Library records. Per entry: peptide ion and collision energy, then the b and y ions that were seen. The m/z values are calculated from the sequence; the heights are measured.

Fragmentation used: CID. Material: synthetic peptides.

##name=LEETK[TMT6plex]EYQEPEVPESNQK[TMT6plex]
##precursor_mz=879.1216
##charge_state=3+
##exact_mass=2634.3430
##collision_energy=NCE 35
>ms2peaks
376.276[19] <y1>,
415.745[7] <b5 2+>,
466.256[32] <y6 2+>,
473.224[4] <b4>,
480.266[2] <b6 2+>,
504.334[4] <y2>,
515.790[7] <y7 2+>,
561.798[3] <b7 2+>,
618.377[5] <y3>,
625.827[6] <b8 2+>,
628.838[35] <y9 2+>,
690.348[18] <b9 2+>,
693.359[7] <y10 2+>,
705.409[10] <y4>,
757.388[8] <y11 2+>,
803.396[17] <b11 2+>,
830.482[8] <b5>,
834.452[9] <y5>,
838.920[27] <y12 2+>,
852.930[98] <b12 2+>,
903.441[3] <y13 2+>,
931.505[100] <y6>,
959.525[7] <b6>,
965.978[2] <b14 2+>,
1009.494[5] <b15 2+>,
1030.573[7] <y7>,
1066.515[3] <b16 2+>,
1082.070[4] <y14 2+>,
1122.588[5] <b7>,
1130.545[5] <b17 2+>,
1197.115[3] <y16 2+>,
1250.647[5] <b8>,
1256.668[22] <y9>,
1379.689[24] <b9>,
1385.711[4] <y10>,
1704.853[12] <b12>

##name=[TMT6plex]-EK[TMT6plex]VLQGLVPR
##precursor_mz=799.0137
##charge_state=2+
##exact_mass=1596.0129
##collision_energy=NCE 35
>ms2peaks
272.172[14] <y2>,
359.213[5] <b1>,
371.240[4] <y3>,
484.324[2] <y4>,
528.845[10] <b5 2+>,
541.346[13] <y5>,
557.355[41] <b6 2+>,
613.897[100] <b7 2+>,
619.911[59] <y9 2+>,
663.431[81] <b8 2+>,
669.404[11] <y6>,
711.958[8] <b9 2+>,
716.471[17] <b2>,
782.488[17] <y7>,
815.539[10] <b3>,
881.557[14] <y8>,
928.623[11] <b4>,
1056.682[16] <b5>,
1113.703[7] <b6>,
1226.787[23] <b7>,
1238.815[13] <y9>,
1325.856[48] <b8>,
1422.908[7] <b9>

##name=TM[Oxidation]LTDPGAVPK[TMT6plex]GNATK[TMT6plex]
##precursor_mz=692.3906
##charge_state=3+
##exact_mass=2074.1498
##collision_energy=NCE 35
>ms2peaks
249.090[4] <b2>,
362.174[4] <b3>,
376.276[3] <y1>,
463.222[3] <b4>,
477.323[5] <y2>,
538.845[2] <y6 2+>,
548.361[2] <y3>,
578.249[17] <b5>,
587.371[49] <y7 2+>,
636.906[21] <y8 2+>,
662.403[3] <y4>,
672.424[10] <y9 2+>,
675.302[4] <b6>,
678.873[3] <b11 2+>,
700.935[3] <y10 2+>,
707.384[2] <b12 2+>,
719.425[2] <y5>,
732.323[2] <b7>,
749.461[100] <y11 2+>,
764.406[3] <b13 2+>,
799.924[3] <b14 2+>,
803.360[5] <b8>,
806.975[20] <y12 2+>,
850.448[2] <b15 2+>,
857.499[21] <y13 2+>,
902.429[14] <b9>,
914.041[29] <y14 2+>,
999.482[2] <b10>

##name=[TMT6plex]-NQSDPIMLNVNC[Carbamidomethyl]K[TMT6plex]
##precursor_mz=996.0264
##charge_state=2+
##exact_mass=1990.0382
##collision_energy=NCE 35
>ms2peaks
344.213[4] <b1>,
376.276[5] <y1>,
472.272[3] <b2>,
536.306[5] <y2>,
559.304[5] <b3>,
650.349[7] <y3>,
674.331[95] <b4>,
749.418[10] <y4>,
824.423[2] <y12 2+>,
863.461[18] <y5>,
884.468[11] <b6>,
976.545[6] <y6>,
1015.508[7] <b7>,
1107.585[17] <y7>,
1128.592[9] <b8>,
1220.669[3] <y8>,
1242.635[7] <b9>,
1317.722[100] <y9>,
1341.703[5] <b10>,
1432.749[3] <y10>,
1455.746[3] <b11>,
1519.781[5] <y11>,
1615.777[3] <b12>,
1647.840[3] <y12>

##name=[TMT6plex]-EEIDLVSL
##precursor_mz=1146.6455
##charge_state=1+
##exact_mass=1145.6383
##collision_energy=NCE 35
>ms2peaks
359.213[2] <b1>,
488.255[10] <b2>,
601.339[8] <b3>,
716.366[67] <b4>,
829.450[66] <b5>,
928.519[100] <b6>,
1015.551[24] <b7>

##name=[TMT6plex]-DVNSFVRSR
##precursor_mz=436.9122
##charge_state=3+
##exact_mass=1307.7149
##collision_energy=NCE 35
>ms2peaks
131.579[1] <y2 2+>,
175.119[7] <y1>,
259.164[2] <y4 2+>,
262.151[4] <y2>,
332.698[3] <y5 2+>,
345.197[15] <b1>,
376.214[100] <y6 2+>,
418.252[17] <y3>,
444.266[4] <b2>,
482.770[11] <y8 2+>,
517.320[3] <y4>,
524.293[4] <b7 2+>,
558.308[6] <b3>,
567.809[8] <b8 2+>,
645.341[4] <b4>,
792.409[1] <b5>

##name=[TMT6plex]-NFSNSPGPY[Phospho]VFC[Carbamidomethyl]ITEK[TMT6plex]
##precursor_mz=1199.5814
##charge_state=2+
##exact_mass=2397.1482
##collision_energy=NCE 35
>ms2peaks
344.213[7] <b1>,
376.276[19] <y1>,
491.282[23] <b2>,
505.318[12] <y2>,
578.314[17] <b3>,
606.366[29] <y3>,
692.357[62] <b4>,
719.450[20] <y4>,
733.354[27] <y9 2+>,
761.864[49] <y10 2+>,
779.389[100] <b5>,
810.391[6] <y11 2+>,
853.907[1] <y12 2+>,
876.441[42] <b6>,
879.481[21] <y5>,
933.463[22] <b7>,
1026.549[22] <y6>,
1027.978[31] <y15 2+>,
1030.516[3] <b8>,
1125.618[21] <y7>,
1273.545[5] <b9>,
1368.647[8] <y8>,
1372.614[8] <b10>,
1465.700[16] <y9>,
1519.682[7] <b11>,
1522.721[86] <y10>,
1619.774[49] <y11>,
1679.713[2] <b12>,
1706.806[3] <y12>,
1792.797[3] <b13>,
1820.849[2] <y13>,
1907.881[3] <y14>

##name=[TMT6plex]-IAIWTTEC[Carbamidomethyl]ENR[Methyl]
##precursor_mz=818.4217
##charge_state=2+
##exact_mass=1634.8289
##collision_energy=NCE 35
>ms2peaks
303.178[19] <y2>,
343.254[60] <b1>,
414.291[81] <b2>,
432.220[4] <y3>,
462.198[1] <y7 2+>,
527.375[75] <b3>,
555.238[6] <y8 2+>,
592.251[26] <y4>,
647.298[7] <y10 2+>,
713.455[41] <b4>,
721.293[7] <y5>,
915.550[9] <b6>,
923.389[42] <y7>,
1044.593[26] <b7>,
1109.468[100] <y8>,
1204.623[7] <b8>,
1222.552[39] <y9>,
1293.589[77] <y10>,
1333.666[23] <b9>,
1447.709[15] <b10>

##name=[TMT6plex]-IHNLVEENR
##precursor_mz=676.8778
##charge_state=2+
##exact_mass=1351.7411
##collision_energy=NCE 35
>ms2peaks
289.162[55] <y2>,
323.661[2] <y5 2+>,
343.254[49] <b1>,
354.224[14] <b4 2+>,
403.758[6] <b5 2+>,
418.204[37] <y3>,
437.225[1] <y7 2+>,
468.279[9] <b6 2+>,
480.313[29] <b2>,
505.754[32] <y8 2+>,
532.801[19] <b7 2+>,
547.247[18] <y4>,
589.822[11] <b8 2+>,
594.356[37] <b3>,
646.315[76] <y5>,
707.440[40] <b4>,
759.400[21] <y6>,
806.509[44] <b5>,
873.442[42] <y7>,
935.551[57] <b6>,
1010.501[100] <y8>,
1064.594[68] <b7>,
1178.637[26] <b8>

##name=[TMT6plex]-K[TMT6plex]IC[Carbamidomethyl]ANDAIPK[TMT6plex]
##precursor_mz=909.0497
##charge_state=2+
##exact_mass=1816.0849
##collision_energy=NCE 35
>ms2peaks
376.276[7] <y1>,
473.328[100] <y2>,
559.297[2] <y8 2+>,
580.829[10] <b6 2+>,
586.413[4] <y3>,
587.428[11] <b1>,
616.347[9] <b7 2+>,
657.450[26] <y4>,
672.889[9] <b8 2+>,
700.512[6] <b2>,
772.477[2] <y5>,
860.543[2] <b3>,
886.520[2] <y6>,
931.580[3] <b4>,
957.557[1] <y7>,
1045.623[4] <b5>,
1117.587[5] <y8>,
1160.650[50] <b6>,
1230.671[5] <y9>,
1231.687[25] <b7>,
1344.771[84] <b8>